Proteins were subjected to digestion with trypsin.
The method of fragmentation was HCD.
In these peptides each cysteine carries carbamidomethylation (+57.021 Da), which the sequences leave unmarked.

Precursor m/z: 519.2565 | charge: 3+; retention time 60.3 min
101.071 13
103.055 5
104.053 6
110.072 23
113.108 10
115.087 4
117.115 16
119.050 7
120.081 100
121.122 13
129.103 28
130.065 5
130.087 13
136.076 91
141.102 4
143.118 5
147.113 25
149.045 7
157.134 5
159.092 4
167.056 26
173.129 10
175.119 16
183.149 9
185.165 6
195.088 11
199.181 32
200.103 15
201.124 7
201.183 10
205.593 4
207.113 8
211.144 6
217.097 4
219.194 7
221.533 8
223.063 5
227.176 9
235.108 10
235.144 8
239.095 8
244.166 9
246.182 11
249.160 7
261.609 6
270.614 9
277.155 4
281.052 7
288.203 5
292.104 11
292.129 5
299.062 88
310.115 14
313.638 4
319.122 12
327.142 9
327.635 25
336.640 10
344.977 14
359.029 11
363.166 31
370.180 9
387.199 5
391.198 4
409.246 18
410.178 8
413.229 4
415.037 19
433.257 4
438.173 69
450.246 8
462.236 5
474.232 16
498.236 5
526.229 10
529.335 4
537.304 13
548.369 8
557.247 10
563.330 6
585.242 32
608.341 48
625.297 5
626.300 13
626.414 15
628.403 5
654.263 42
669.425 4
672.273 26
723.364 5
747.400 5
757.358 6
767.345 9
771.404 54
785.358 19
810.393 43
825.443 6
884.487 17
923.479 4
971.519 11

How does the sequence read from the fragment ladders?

At charge 3+, a precursor m/z of 519.2565 gives a neutral mass of 1554.748 Da.

Take water plus a proton (19.018) as the start and read the y series from the C-terminus:
y1 147.113: +128.095 = K
y2 246.182: +99.069 = V
y3 409.246: +163.064 = Y
y4 537.304: +128.058 = Q
y5 608.341: +71.037 = A
y6 771.404: +163.063 = Y
y7 884.487: +113.083 = L/I
y8 971.519: +87.032 = S
Last y ion to MH+: 584.24 = an open gap

Series: b; read from: N-terminus; start: a proton (1.007):
b2 195.088: +194.081 = possibly G + H
b3 310.115: +115.027 = D
b4 438.173: +128.058 = Q
b5 585.242: +147.069 = F
b6 672.273: +87.031 = S
b7 785.358: +113.085 = L/I

Partial sequence: <gap 194.081>DQFSLYAQYVK. Read L as L or I.

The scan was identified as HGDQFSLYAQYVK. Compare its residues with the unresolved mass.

- HG: calculated 194.080, observed 194.081
Calculated mass 1554.747 Da; observed 1554.748 Da.

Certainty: 99%
Matched peaks:
101.071: immonium Q
110.072: immonium H
120.081: immonium F
129.103: y1-H2O
130.087: y1-NH3
136.076: immonium Y
147.113: y1
173.129: internal SL-CO
195.088: b2
200.103: internal AQ
201.124: internal SL
207.113: internal FS-CO
217.097: internal FS-H2O
235.108: internal FS
246.182: y2
249.160: internal LY-CO
277.155: internal LY
292.104: b3-H2O
292.129: internal QY
310.115: b3
327.635: b6-H2O^2
336.640: b6^2
363.166: internal QFS
391.198: internal QYV
409.246: y3
410.178: a4
438.173: b4
462.236: internal AQYV
526.229: internal YAQY
537.304: y4
557.247: a5
585.242: b5
608.341: y5
654.263: b6-H2O
672.273: b6
757.358: a7
767.345: b7-H2O
771.404: y6
785.358: b7
884.487: y7
971.519: y8